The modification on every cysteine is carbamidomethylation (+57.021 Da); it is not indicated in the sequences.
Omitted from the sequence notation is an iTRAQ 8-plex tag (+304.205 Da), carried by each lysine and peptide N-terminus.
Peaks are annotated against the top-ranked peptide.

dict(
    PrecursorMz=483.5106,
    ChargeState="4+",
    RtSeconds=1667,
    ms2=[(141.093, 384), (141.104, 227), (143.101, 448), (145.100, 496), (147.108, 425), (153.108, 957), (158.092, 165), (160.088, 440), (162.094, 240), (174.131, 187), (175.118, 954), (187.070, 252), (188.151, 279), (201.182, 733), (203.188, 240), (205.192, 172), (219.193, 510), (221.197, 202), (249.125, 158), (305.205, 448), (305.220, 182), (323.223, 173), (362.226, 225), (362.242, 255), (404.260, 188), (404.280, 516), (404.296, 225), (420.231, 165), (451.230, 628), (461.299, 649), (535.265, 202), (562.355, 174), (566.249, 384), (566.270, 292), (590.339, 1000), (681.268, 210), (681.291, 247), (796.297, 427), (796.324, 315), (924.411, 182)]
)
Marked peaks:
175.118: y1 +R
451.230: y3 +FE
566.249: y4 +D
681.291: y5 +D
796.324: y6 +D
404.280: b1 +V
461.299: b2 +G
590.339: b3 +E
158.092: y1-NH3
562.355: a3
Sequence: VGELKDDDFER
Match confidence: 99%
Mods: only the fixed ones | Calculated mass: 1930.0257 Da | Cleavages seen: 8 of 10 | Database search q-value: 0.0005 | Source protein: Dual specificity mitogen-activated protein kinase kinase 2 (Map2k2, Q63932) | Residues: 64-74 | Residues whose order the peaks leave open: L4-K5, F9-E10

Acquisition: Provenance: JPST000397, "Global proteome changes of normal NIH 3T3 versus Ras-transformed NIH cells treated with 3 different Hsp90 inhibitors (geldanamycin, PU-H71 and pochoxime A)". The sample was taken from Mus musculus. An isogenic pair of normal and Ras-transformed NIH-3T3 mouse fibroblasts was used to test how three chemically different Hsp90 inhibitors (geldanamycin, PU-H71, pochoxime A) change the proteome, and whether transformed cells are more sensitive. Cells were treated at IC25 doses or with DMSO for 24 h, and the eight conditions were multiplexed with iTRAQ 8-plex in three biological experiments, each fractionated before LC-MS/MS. Experimental condition: material: cultured fibroblast cells; time: 24 h treatment; medium: DMEM with 10% fetal bovine serum; mixed in run: normal NIH-3T3 and Ras-transformed NIH-3T3 cells treated with vehicle (DMSO), geldanamycin, PU-H71 or pochoxime A. The proteins were cleaved with trypsin. Which instrument? TripleTOF 5600.